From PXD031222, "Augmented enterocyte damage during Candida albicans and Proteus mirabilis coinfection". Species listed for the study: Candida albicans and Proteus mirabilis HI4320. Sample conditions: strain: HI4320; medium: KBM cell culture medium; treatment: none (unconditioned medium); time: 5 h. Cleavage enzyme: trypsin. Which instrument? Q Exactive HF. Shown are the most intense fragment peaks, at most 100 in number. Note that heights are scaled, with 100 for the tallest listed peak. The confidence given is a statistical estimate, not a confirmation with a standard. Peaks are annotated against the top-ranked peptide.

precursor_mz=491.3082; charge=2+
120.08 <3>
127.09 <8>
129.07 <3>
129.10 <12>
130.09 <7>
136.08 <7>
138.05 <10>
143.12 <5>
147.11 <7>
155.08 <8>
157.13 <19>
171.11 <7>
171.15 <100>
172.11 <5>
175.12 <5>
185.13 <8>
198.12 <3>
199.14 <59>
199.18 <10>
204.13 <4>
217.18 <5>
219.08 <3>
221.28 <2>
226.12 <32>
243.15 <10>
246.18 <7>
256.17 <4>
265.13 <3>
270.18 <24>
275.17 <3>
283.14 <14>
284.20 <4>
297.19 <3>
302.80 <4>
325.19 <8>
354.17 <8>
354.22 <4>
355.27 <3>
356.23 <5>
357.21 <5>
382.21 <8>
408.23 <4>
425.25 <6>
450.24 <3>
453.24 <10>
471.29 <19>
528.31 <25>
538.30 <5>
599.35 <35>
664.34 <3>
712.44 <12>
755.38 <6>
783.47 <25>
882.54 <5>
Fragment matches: {"147.11": "y1", "246.18": "y2", "471.29": "y4", "528.31": "y5", "599.35": "y6", "712.44": "y7", "783.47": "y8", "882.54": "y9", "199.14": "b2", "270.18": "b3", "129.10": "y1-H2O", "130.09": "y1-NH3", "356.23": "y3-H2O", "357.21": "y3-NH3", "171.15": "a2", "127.09": "int(GP-CO)", "129.07": "int(AG)", "143.12": "int(VA-CO)", "155.08": "int(GP)", "157.13": "int(AL-CO)", "171.11": "int(VA)", "185.13": "int(AL)", "198.12": "int(PQ-CO)", "226.12": "int(PQ)", "256.17": "int(ALA)", "283.14": "int(GPQ)", "284.20": "int(VAL)", "325.19": "int(PQV)", "354.17": "int(AGPQ)", "382.21": "int(GPQV)"}
Call: VVALAGPQVK (0.99)
Formula: C45H80N12O12
Monoisotopic mass: 980.6019 Da
Mass error: -0.0 ppm
Backbone bonds with an ion: 8 of 9
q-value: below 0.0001
From protein: Na(+)-translocating NADH-quinone reductase subunit A (nqrA, B4EUT4)
Residues: 261-270
Protein's organism: Proteus mirabilis